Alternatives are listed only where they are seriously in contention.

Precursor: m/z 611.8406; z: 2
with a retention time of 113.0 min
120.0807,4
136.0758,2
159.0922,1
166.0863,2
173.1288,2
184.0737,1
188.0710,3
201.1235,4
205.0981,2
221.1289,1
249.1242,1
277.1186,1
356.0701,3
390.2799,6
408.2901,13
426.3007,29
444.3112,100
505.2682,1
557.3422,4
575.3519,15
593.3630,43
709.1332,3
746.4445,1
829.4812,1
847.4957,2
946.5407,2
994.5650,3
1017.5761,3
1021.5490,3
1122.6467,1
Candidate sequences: {"EVFTLKPLEF": "probable, 90%"}
Elemental formula: C60H91N11O16 | Monoisotopic mass: 1221.6645 Da | Precursor mass error: +1.7 ppm | Intensity explained: 8% | Bond coverage: 5 of 9 | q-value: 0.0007 | Source protein: HLA class II histocompatibility antigen, DM alpha chain (HLA-DMA, P28067) | Position in protein: 130-139 | Species: Homo sapiens | Measured neutral mass: 1221.667 Da | Order not fixed by the main ion series: E1-V2, L5-K6, P7-E9
Assignments: 120.08 imm(F), 166.09 y1, 201.12 a2, 277.12 y2-H2O, 505.27 y4, 746.44 y6, 829.48 y7-H2O, 847.50 y7, 994.57 y8

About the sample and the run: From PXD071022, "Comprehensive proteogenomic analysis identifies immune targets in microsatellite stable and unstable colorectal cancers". Source species: Homo sapiens. Sample details: material: primary tumor tissue (large intestine); clinical group: colorectal adenocarcinoma; extract: HLA class I peptides (W6/32 immunoprecipitation). No protease was added before measurement. Measurements were performed with Orbitrap Ascend as the instrument.